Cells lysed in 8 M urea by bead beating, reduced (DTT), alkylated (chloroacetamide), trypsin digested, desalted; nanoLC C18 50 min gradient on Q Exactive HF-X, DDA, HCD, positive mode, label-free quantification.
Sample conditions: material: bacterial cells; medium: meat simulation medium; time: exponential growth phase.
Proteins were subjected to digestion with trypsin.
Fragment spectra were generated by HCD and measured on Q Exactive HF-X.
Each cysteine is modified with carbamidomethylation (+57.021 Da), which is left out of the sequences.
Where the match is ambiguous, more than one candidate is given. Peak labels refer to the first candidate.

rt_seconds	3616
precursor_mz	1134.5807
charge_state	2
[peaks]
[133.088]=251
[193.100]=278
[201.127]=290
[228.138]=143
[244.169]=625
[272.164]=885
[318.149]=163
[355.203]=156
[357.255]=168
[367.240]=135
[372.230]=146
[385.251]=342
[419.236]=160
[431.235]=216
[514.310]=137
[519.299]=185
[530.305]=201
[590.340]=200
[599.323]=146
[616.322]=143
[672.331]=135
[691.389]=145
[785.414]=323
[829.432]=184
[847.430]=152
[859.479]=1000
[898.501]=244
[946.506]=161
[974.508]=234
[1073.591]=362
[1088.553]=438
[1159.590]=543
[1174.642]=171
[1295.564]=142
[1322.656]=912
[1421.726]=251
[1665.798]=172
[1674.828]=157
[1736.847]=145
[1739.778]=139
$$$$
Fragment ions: 201.127 = b2, 244.169 = y2, 272.164 = b3, 355.203 = y3-NH3, 357.255 = a4, 367.240 = b4-H2O, 372.230 = y3, 385.251 = b4, 514.310 = b5-H2O, 519.299 = y4, 590.340 = y5, 616.322 = PATAFQ internal, 691.389 = y6, 847.430 = b8, 859.479 = y8, 946.506 = b9, 974.508 = y9, 1088.553 = y10, 1159.590 = y11, 1322.656 = y12, 1421.726 = y13, 1665.798 = y15, 1736.847 = y16
Best hit: SLAIFADEVYANDPATAFQPK
ID confidence: secure
Close rivals: nothing close
Modified residues: none
Error: +15.8 ppm
Explained intensity: 69%
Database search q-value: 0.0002
Protein match: Fructose-1,6-bisphosphatase class 3 (fbp, A0A2X0R7D9)
Location: 269-289
Protein's organism: Brochothrix thermosphacta
Order taken from the database: S1-L2, D7-E8, P14-A15, P20-K21